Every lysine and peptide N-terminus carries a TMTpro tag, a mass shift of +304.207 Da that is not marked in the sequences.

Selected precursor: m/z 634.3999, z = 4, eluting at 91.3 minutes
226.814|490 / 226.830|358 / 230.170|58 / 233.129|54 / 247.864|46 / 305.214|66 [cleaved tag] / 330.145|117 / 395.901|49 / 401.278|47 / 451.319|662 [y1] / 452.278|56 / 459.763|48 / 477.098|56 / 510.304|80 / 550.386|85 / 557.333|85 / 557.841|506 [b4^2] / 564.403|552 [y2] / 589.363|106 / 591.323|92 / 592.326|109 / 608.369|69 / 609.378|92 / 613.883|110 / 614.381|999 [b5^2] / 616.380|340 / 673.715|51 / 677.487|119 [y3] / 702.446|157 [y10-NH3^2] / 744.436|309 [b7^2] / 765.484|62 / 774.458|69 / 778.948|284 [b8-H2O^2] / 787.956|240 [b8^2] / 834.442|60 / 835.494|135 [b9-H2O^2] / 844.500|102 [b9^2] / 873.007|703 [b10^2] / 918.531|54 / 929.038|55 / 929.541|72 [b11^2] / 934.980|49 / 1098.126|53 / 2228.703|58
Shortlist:
1. VYKDLPYSLGLLLK (confidence 0.99)
Modifications: only the fixed ones
Formula: C103[13C]21H203N19[15N]6O29
Calculated monoisotopic mass: 2533.5705 Da
Precursor mass error: -0.0 ppm
Intensity explained: 62%
Bonds covered: 9 of 13
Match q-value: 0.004
Protein's organism: Bdellovibrio bacteriovorus
Measured neutral mass: 2533.570 Da

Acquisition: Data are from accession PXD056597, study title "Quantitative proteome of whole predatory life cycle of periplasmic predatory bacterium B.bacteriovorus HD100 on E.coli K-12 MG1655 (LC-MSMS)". Source species: Bdellovibrio bacteriovorus HD100. Sample conditions: strain: HD100 and K-12 MG1655; material: cell pellet; genotype: wild type; medium: Ca/HEPES buffer. Digestion protease: trypsin. These spectra were measured on Orbitrap Fusion Lumos.